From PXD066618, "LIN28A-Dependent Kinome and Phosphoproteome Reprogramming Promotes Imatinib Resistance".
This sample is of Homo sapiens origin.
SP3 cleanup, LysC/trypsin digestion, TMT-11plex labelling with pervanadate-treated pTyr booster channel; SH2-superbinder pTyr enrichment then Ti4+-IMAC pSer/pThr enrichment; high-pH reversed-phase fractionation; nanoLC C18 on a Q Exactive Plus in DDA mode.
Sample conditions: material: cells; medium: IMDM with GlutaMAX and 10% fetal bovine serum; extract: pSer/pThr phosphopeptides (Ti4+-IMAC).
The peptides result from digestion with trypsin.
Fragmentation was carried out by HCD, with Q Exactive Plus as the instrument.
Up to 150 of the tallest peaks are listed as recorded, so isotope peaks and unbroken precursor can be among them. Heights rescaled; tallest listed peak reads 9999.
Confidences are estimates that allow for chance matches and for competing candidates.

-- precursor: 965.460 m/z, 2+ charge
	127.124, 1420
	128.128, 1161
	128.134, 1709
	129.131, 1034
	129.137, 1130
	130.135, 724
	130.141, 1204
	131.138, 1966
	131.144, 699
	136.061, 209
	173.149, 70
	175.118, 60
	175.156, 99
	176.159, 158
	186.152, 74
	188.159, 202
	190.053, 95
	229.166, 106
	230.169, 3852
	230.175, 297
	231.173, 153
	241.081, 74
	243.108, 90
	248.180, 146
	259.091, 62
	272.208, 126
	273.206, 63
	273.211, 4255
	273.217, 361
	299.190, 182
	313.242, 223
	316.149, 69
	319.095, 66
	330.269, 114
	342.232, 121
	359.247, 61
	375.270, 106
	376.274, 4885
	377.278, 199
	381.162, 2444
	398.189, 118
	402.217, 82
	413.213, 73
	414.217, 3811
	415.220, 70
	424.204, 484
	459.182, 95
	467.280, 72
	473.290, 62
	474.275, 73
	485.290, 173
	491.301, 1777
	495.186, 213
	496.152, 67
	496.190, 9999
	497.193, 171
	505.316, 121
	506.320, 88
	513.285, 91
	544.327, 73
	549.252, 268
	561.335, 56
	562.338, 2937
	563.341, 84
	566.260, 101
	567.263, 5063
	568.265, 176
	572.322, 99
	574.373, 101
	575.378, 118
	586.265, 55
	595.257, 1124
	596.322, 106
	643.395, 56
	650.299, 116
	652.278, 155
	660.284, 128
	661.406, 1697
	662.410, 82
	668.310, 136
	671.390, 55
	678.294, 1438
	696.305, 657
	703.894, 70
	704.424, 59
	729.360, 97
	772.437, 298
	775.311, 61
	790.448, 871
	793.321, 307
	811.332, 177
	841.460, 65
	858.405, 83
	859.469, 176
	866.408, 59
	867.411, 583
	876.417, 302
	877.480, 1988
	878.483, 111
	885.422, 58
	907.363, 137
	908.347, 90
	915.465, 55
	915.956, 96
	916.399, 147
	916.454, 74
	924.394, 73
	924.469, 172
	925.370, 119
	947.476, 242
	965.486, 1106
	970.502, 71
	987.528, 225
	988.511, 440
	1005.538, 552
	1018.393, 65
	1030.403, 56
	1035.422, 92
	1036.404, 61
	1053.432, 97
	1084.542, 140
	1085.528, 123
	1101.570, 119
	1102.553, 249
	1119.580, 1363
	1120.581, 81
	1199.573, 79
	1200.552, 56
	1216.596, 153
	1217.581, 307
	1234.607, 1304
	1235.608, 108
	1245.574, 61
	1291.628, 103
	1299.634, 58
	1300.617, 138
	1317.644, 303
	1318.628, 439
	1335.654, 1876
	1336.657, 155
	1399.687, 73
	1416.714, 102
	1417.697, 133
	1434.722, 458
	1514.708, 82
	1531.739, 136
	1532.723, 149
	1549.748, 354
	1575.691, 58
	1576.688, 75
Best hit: (+229.16)-C(+47.98)DVTDNQSEVADK(+229.16)
Assignment confidence: 0.90
Competing matches: none in contention
Modifications: a TMT 6/10/11-plex tag on the N-terminus, trioxidation on C1 and a TMT 6/10/11-plex tag on K13
Chemical formula: C71[13C]8H130N18[15N]2O33S
Calculated mass: 1928.9039 Da
Bonds covered: 12 of 12
Taxon: Homo sapiens
Residues whose order the peaks leave open: none
Peak identities:
m/z 496.19: b2
m/z 567.26: a3
m/z 376.27: y1
m/z 230.17: intact tag
m/z 562.34: y3
m/z 381.16: b1
m/z 877.48: y6
m/z 131.14: reporter
m/z 1335.65: y10
m/z 491.30: y2
m/z 128.13: reporter
m/z 661.41: y4
m/z 678.29: b4-H2O
m/z 127.12: reporter
m/z 1119.58: y8
m/z 1234.61: y9
m/z 130.14: reporter
m/z 128.13: reporter
m/z 129.14: reporter
m/z 595.26: b3
m/z 129.13: reporter
m/z 790.45: y5
m/z 130.14: reporter
m/z 131.14: reporter
m/z 696.31: b4
m/z 1005.54: y7
m/z 1434.72: y11
m/z 988.51: y7-NH3
m/z 1318.63: y10-NH3
m/z 1549.75: y12
m/z 793.32: b5-H2O
m/z 1217.58: y9-NH3
m/z 1317.64: y10-H2O
m/z 772.44: y5-H2O
m/z 1102.55: y8-NH3
m/z 987.53: y7-H2O
m/z 377.28: y1+i
m/z 811.33: b5
m/z 568.27: a3+i
m/z 859.47: y6-H2O
m/z 497.19: b2+i
m/z 1336.66: y10+i
m/z 1216.60: y9-H2O
m/z 231.17: intact tag+i
m/z 1532.72: y12-NH3
m/z 907.36: b6-H2O
m/z 668.31: a4
m/z 1531.74: y12-H2O
m/z 1417.70: y11-NH3
m/z 1101.57: y8-H2O
m/z 925.37: b6
m/z 878.48: y6+i
m/z 1235.61: y9+i
m/z 1416.71: y11-H2O
m/z 1053.43: b7
m/z 459.18: int. TDNQ
m/z 1035.42: b7-H2O
m/z 908.35: b6-NH3
m/z 243.11: int. NQ
m/z 563.34: y3+i
m/z 662.41: y4+i
m/z 1120.58: y8+i
m/z 544.33: y3-H2O
m/z 474.28: y2-NH3
m/z 316.15: int. DVT
m/z 473.29: y2-H2O
m/z 359.25: y1-NH3
m/z 1036.40: b7-NH3
m/z 643.40: y4-H2O